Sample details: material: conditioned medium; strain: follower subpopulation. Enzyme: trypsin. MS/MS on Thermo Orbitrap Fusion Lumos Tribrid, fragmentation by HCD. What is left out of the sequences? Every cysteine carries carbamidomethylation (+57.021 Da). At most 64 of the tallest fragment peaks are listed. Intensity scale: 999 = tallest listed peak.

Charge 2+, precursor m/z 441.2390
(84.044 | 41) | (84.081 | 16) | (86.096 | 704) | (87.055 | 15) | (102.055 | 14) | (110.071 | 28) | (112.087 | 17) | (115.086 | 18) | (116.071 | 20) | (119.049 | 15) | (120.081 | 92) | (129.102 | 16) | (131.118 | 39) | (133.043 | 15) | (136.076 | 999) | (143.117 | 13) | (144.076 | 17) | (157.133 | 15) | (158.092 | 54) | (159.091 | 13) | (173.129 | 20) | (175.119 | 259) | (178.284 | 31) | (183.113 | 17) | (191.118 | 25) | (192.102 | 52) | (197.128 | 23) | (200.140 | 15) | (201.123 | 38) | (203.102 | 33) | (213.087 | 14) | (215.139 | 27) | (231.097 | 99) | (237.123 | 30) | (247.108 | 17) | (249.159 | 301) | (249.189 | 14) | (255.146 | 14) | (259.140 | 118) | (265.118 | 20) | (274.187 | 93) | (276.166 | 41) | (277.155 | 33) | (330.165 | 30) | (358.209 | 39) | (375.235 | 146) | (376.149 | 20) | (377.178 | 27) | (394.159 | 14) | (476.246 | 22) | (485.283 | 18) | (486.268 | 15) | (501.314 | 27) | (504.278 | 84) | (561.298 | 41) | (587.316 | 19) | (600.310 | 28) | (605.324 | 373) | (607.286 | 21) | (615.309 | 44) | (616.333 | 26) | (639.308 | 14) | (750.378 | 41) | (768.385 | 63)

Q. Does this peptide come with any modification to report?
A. No reportable modification.

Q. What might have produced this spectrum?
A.
* LYTEVTR (very strong, 99%)

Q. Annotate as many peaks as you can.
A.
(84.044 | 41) [immonium E-18] | (84.081 | 16) [?] | (86.096 | 704) [immonium L/I] | (87.055 | 15) [?] | (102.055 | 14) [immonium E] | (110.071 | 28) [?] | (112.087 | 17) [immonium R-17] | (115.086 | 18) [?] | (116.071 | 20) [?] | (119.049 | 15) [?] | (120.081 | 92) [?] | (129.102 | 16) [?] | (131.118 | 39) [?] | (133.043 | 15) [?] | (136.076 | 999) [immonium Y] | (143.117 | 13) [?] | (144.076 | 17) [?] | (157.133 | 15) [?] | (158.092 | 54) [y(1)-17] | (159.091 | 13) [?] | (173.129 | 20) [int VT-28] | (175.119 | 259) [y(1)] | (178.284 | 31) [?] | (183.113 | 17) [int VT-18] | (191.118 | 25) [?] | (192.102 | 52) [?] | (197.128 | 23) [?] | (200.140 | 15) [?] | (201.123 | 38) [int VT] | (203.102 | 33) [int TE-28] | (213.087 | 14) [int TE-18] | (215.139 | 27) [?] | (231.097 | 99) [int TE] | (237.123 | 30) [int YT-28] | (247.108 | 17) [int YT-18] | (249.159 | 301) [a(2)] | (249.189 | 14) [?] | (255.146 | 14) [?] | (259.140 | 118) [?] | (265.118 | 20) [int YT] | (274.187 | 93) [?] | (276.166 | 41) [y(2)] | (277.155 | 33) [b(2)] | (330.165 | 30) [int TEV] | (358.209 | 39) [y(3)-17] | (375.235 | 146) [y(3)] | (376.149 | 20) [int YTE-18] | (377.178 | 27) [?] | (394.159 | 14) [int YTE] | (476.246 | 22) [?] | (485.283 | 18) [?] | (486.268 | 15) [y(4)-18] | (501.314 | 27) [?] | (504.278 | 84) [y(4)] | (561.298 | 41) [?] | (587.316 | 19) [y(5)-18] | (600.310 | 28) [?] | (605.324 | 373) [y(5)] | (607.286 | 21) [?] | (615.309 | 44) [?] | (616.333 | 26) [?] | (639.308 | 14) [?] | (750.378 | 41) [y(6)-18] | (768.385 | 63) [y(6)]

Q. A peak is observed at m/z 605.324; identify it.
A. What appears at m/z 605.324 is y(5), namely the last 5 residues (TEVTR), charge 1+.

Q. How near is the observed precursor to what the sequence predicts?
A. The mass error is -2.2 ppm, as the calculated m/z is 441.2400.

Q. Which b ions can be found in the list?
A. b2.